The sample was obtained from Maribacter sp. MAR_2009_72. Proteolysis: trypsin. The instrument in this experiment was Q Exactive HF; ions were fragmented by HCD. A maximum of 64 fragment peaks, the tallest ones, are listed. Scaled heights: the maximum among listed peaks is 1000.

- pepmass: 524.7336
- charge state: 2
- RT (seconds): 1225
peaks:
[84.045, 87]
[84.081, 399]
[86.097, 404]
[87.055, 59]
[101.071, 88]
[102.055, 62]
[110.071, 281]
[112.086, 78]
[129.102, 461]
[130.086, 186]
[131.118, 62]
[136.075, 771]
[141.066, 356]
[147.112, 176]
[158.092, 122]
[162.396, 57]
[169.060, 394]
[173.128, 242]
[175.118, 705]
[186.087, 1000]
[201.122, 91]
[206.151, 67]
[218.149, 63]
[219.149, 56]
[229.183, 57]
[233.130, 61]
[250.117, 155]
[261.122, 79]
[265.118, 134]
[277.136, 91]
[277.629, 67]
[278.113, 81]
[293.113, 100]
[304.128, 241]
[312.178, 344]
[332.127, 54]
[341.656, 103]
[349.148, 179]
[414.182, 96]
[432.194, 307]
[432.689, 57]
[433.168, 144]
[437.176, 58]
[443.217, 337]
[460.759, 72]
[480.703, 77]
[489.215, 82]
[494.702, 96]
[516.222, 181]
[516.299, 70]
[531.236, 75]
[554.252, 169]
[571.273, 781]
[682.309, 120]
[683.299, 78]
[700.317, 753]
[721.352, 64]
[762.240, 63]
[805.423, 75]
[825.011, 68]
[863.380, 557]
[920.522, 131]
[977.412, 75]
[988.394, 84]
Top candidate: ANYEQMHR, secure
Mods: none | Formula: C43H65N15O14S | Bond coverage: 7 of 7 | Cleavage: one end was not made by the enzyme | Stretches of unproven order: none
Annotation:
- imm E-H2O, 84.045
- imm N, 87.055
- imm Q, 101.071
- imm E, 102.055
- imm H, 110.071
- imm R-NH3, 112.086
- imm Y, 136.075
- a2, 158.092
- b2-NH3, 169.060
- y1, 175.118
- b2, 186.087
- NY-CO internal, 250.117
- YE-CO internal, 265.118
- y4-NH3²⁺, 277.629
- NY internal, 278.113
- YE internal, 293.113
- y2, 312.178
- b3-NH3, 332.127
- y5-H2O²⁺, 341.656
- b3, 349.148
- y6²⁺, 432.194
- y3, 443.217
- y7-NH3²⁺, 480.703
- y7²⁺, 489.215
- parent-NH3²⁺, 516.222
- y4-NH3, 554.252
- y4, 571.273
- y5-H2O, 682.309
- y5, 700.317
- y6, 863.380